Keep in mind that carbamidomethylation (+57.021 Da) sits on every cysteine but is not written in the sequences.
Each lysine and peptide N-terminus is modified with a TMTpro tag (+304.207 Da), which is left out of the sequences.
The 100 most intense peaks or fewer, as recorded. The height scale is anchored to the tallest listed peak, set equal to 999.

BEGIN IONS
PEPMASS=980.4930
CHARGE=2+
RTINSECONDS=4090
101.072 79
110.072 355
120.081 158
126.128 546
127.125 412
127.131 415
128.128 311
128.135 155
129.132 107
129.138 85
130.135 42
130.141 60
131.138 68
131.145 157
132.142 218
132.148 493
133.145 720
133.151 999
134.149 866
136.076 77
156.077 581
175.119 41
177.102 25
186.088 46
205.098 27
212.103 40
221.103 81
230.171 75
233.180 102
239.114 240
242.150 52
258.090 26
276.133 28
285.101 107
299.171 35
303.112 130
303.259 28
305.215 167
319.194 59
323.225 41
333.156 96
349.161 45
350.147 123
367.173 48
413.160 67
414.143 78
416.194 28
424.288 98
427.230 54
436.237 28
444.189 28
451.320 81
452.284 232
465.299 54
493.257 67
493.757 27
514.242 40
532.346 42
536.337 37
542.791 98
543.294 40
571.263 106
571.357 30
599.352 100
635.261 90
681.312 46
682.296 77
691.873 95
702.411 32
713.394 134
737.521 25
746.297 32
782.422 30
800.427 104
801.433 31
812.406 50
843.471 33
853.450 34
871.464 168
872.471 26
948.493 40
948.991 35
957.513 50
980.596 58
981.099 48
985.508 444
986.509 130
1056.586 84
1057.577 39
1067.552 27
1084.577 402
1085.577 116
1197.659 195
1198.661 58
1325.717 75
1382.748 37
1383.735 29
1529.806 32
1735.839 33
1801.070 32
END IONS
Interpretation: FFNSANVLQGFQM[Oxidation]H
Confidence in the match: near certain, 99%
Mods: oxidation on M13; Elemental formula: C83[13C]7H131N21[15N]2O24S; Monoisotopic mass: 1958.9634 Da; Explained intensity: 86%; Bond coverage: 13 of 13; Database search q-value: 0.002; Observed mass: 1958.971 Da; Peptide ends: one end was not made by the enzyme; Residues the ladder does not order: none
Peak annotations: y1 = 156.077; y2 = 303.112; y5 = 635.261; y12²⁺ = 681.312; b1 = 452.284; b2 = 599.352; b3 = 713.394; b4 = 800.427; b5 = 871.464; b6 = 985.508; b7 = 1084.577; b8 = 1197.659; b9 = 1325.717; b10 = 1382.748; b11 = 1529.806; y2-CH4SO = 239.114; y2-H2O = 285.101; y3-CH4SO = 367.173; y3-H2O = 413.160; y3-NH3 = 414.143; y4-CH4SO = 514.242; y5-CH4SO = 571.263; y6-NH3 = 746.297; y7-CH4SO = 812.406; b4-H2O = 782.422; b5-H2O = 853.450; b7-NH3 = 1067.552; a1 = 424.288; a2 = 571.357; a5 = 843.471; a6 = 957.513; a7 = 1056.586; parent-CH4SO²⁺ = 948.493; GF-CO internal = 177.102; AN internal = 186.088; GF internal = 205.098; LQ internal = 242.150; FQ internal = 276.133; LQG internal = 299.171; QGF internal = 333.156; immonium Q = 101.072; immonium H = 110.072; immonium F = 120.081; whole tag = 305.215; reporter ion = 126.128; reporter ion = 127.125; reporter ion = 127.131; reporter ion = 128.128; reporter ion = 128.135; reporter ion = 129.132; reporter ion = 129.138; reporter ion = 130.135; reporter ion = 130.141; reporter ion = 131.138; reporter ion = 131.145; reporter ion = 132.142; reporter ion = 132.148; reporter ion = 133.145; reporter ion = 133.151; reporter ion = 134.149; b4 isotope = 801.433; b5 isotope = 872.471; parent-CH4SO²⁺ isotope = 948.991; b6 isotope = 986.509; b7 isotope = 1085.577; b8 isotope = 1198.661

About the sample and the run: Species sampled: Homo sapiens. Thermal proteome profiling of 20 childhood B cell precursor acute lymphoblastic leukemia cell lines was used to detect functional proteoform groups from peptide melting curves and to link proteoform thermal stability to drug sensitivity. Each TMTpro 16-plex set combines eight heating temperatures (41–63 °C) of two cell lines and was deeply fractionated by HiRIEF before LC-MS/MS. The sample: material: cells; health: childhood B cell precursor acute lymphoblastic leukemia; extract: soluble protein after heat treatment; fraction: 55. Proteins were proteolysed with trypsin. Fragmentation was carried out by HCD, with Q Exactive HF as the instrument.